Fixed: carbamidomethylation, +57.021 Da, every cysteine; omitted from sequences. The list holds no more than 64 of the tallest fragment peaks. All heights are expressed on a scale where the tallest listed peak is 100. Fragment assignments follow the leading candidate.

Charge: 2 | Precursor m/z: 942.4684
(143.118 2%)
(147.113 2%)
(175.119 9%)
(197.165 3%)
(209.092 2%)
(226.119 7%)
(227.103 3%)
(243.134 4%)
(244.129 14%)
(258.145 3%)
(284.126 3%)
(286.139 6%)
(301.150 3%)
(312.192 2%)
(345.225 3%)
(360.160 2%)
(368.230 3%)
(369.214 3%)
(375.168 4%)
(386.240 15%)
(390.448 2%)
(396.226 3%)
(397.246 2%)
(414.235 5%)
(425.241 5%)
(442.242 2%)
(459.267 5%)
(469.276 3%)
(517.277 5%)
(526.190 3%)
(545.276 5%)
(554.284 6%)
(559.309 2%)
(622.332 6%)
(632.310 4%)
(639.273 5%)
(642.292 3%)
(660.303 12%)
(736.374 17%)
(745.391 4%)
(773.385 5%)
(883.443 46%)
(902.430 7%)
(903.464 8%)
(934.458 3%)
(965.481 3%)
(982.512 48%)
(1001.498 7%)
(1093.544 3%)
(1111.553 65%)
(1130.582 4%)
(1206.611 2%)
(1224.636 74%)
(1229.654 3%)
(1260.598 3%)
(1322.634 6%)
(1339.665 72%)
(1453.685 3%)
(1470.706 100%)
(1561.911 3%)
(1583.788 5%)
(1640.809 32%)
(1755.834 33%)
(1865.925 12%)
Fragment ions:
ion	m/z
y12+	1470.706
y10+	1224.636
y11+	1339.665
y9+	1111.553
y8+	982.512
y7+	883.443
y15+	1755.834
y14+	1640.809
y6+	736.374
a4+	386.240
b2+	244.129
b6+	660.303
y1+	175.119
b9+	1001.498
b8+	902.430
b2-H2O+	226.119
internal DGI	286.139
y5+	622.332
y11-NH3+	1322.634
b5+	545.276
y13+	1583.788
a5+	517.277
b7+	773.385
b4+	414.235
y4+	459.267
a6+	632.310
a7+	745.391
internal LE	243.134
b3+	301.150
y8-NH3+	965.481
b3-NH3+	284.126
b4-H2O+	396.226
b6-H2O+	642.292
y12-NH3+	1453.685
y3+	345.225
b2-NH3+	227.103
y9-H2O+	1093.544
internal IMD	360.160
y4-NH3+	442.242
Best candidate: KDGIMDLEVFNYNAVR, probability 0.99
Modifications: none
Calculated mass: 1882.9247 Da
Precursor error: -1.3 ppm
Bond coverage: 14 of 15
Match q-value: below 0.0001
Residues whose order the peaks leave open: A14-V15

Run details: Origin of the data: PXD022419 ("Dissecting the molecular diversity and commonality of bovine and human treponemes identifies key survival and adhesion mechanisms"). The sample: organism: Treponema phagedenis; material: cell pellet. Enzymatic digestion was performed using trypsin. The mass spectrometer used for acquisition was Q Exactive.